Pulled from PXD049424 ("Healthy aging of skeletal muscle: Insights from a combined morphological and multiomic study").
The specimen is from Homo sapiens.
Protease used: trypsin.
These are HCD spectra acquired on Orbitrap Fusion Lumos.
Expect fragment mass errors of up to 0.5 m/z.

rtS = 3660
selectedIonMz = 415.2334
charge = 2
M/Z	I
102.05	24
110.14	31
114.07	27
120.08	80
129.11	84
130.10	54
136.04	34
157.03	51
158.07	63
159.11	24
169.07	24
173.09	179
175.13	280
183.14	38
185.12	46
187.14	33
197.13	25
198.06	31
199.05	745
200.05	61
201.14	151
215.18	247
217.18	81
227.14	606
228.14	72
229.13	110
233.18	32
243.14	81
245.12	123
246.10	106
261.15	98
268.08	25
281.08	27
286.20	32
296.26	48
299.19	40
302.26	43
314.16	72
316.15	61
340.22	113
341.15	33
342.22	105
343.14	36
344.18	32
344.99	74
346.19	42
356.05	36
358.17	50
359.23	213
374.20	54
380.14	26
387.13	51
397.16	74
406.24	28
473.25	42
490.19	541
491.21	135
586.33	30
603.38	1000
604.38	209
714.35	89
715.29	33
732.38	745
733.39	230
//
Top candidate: PEIMLAR
Assignment confidence: 99%
Other candidates: none found
PTMs: none
Precursor mass error: -0.6 ppm
Cleavages seen: 5 of 6
Organism: Homo sapiens
Measured neutral mass: 828.452 Da
Order not shown by the fragments: L5-A6
Assignments: y1-NH3 = 158.07, y1 = 175.13, a2 = 199.05, b2 = 227.14, y2-NH3 = 229.13, b3 = 340.22, y3-NH3 = 342.22, y3 = 359.23, y4-NH3 = 473.25, y4 = 490.19, y4 isotope = 491.21, y5-NH3 = 586.33, y5 = 603.38, y5 isotope = 604.38, y6-H2O = 714.35, y6 = 732.38, y6 isotope = 733.39